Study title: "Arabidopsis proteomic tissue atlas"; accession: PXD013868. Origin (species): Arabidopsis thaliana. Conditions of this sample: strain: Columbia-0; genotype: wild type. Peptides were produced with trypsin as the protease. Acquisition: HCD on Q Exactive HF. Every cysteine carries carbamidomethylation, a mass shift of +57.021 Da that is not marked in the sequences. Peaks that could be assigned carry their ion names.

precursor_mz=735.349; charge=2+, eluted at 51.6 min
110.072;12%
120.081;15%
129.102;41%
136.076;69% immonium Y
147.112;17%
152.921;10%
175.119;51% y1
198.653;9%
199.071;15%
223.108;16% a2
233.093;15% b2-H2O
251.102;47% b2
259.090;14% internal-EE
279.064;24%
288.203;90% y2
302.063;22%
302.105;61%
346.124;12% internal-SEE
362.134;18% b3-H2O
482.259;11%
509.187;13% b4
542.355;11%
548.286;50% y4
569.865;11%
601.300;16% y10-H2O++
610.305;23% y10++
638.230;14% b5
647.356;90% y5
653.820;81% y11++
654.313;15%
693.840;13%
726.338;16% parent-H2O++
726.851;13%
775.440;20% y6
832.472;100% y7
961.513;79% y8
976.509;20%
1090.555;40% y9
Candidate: YSEEEGKVMELR, probability 99%
Modifications: none
Molecular formula: C62H100N16O23S
Explained intensity: 73%
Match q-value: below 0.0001
From protein: Probable alpha,alpha-trehalose-phosphate synthase [UDP-forming] 7 (TPS7, Q9LMI0)
Protein's organism: Arabidopsis thaliana
Observed mass: 1468.683 Da
Residues the ladder does not order: M9-E10